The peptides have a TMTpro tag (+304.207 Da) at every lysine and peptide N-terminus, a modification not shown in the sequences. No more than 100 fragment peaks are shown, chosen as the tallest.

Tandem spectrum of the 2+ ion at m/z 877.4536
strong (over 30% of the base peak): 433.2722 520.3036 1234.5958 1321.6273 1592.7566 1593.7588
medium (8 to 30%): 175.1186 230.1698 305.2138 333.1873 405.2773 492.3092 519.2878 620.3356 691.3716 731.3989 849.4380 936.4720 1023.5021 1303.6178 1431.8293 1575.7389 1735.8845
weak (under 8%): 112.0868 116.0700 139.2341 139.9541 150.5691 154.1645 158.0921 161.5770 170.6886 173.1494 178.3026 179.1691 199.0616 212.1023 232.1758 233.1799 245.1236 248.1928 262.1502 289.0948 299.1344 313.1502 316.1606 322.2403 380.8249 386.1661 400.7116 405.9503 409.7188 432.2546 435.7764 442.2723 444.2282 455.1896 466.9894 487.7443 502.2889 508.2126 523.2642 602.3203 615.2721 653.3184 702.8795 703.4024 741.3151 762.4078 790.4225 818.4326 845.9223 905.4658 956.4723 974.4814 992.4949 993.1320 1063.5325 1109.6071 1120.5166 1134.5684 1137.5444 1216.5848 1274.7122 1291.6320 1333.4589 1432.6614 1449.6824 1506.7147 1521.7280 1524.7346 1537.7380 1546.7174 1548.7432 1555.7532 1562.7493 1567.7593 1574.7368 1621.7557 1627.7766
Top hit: QSPNSSSAATSVASR 99%
Modifications: only the fixed ones
Molecular formula: C64[13C]7H121N21[15N]2O28
Explained intensity: 55%
Species: Mus musculus
Precursor neutral mass: 1752.893 Da
Stretches of unproven order: none
Fragment ions: y1 175.1186 | y2 262.1502 | y3 333.1873 | y4 432.2546 | y5 519.2878 | y6 620.3356 | y7 691.3716 | y8 762.4078 | y9 849.4380 | y10 936.4720 | y11 1023.5021 | y12 1137.5444 | y13 1234.5958 | y14 1321.6273 | b1 433.2722 | b2 520.3036 | b4 731.3989 | b5 818.4326 | b6 905.4658 | b7 992.4949 | b8 1063.5325 | b9 1134.5684 | y1-17 158.0921 | y2-17 245.1236 | y3-17 316.1606 | y6-18 602.3203 | y12-17 1120.5166 | y13-18 1216.5848 | y14-18 1303.6178 | b2-18 502.2889 | b7-18 974.4814 | b14-17 1562.7493 | a1 405.2773 | a2 492.3092 | a4 703.4024 | internal-PN 212.1023 | internal-SPN 299.1344 | internal-SPNS 386.1661 | R-17 immonium 112.0868 | intact tag 305.2138

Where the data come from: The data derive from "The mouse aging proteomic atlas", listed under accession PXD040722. Species sampled: Mus musculus. Experimental condition: strain: C57BL/6J; genotype: wild type; mixed in run: ages 6, 15, 24 and 30 months. Digestion: trypsin. Which instrument? Orbitrap Fusion Lumos.